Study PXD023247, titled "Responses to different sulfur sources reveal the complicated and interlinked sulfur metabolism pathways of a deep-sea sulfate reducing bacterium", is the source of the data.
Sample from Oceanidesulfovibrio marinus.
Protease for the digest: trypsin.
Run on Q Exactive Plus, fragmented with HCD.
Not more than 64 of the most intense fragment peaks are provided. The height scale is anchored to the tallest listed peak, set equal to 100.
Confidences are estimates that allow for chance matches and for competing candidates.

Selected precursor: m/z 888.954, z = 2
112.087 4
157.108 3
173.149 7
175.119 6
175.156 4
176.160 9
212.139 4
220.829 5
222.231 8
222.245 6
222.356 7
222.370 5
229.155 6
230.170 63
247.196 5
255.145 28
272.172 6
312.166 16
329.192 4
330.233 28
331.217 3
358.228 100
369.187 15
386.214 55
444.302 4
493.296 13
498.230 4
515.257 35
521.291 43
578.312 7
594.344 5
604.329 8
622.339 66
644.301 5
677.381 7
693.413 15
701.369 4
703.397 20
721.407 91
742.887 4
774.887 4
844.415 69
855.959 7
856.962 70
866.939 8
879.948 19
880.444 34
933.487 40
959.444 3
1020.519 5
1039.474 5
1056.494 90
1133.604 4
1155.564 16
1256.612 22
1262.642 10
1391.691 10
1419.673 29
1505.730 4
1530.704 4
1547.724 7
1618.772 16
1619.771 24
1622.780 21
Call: [TMT6plex]-QYTVPDSIEEGGPR (very high)
Modified residues: a TMT 6/10/11-plex tag on the N-terminus
Formula: C74[13C]4H122N19[15N]O27
Theoretical neutral mass: 1775.8893 Da
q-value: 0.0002
Fragment assignments:
112.087  immonium R-NH3
157.108  y1-H2O+
175.119  y1+
230.170  whole tag
255.145  y2-NH3+
272.172  y2+
312.166  y3-NH3+
329.192  y3+
330.233  a1+
358.228  b1+
369.187  y4-NH3+
386.214  y4+
493.296  a2+
498.230  y5-NH3+
515.257  y5+
521.291  b2+
594.344  a3+
604.329  b3-H2O+
622.339  b3+
644.301  y6+
693.413  a4+
703.397  b4-H2O+
721.407  b4+
844.415  y8+
879.948  precursor-H2O++
880.444  precursor-NH3++
933.487  b6+
959.444  y9+
1020.519  b7+
1039.474  y10-NH3+
1056.494  y10+
1133.604  b8+
1155.564  y11+
1256.612  y12+
1262.642  b9+
1391.691  b10+
1419.673  y13+
1505.730  b12+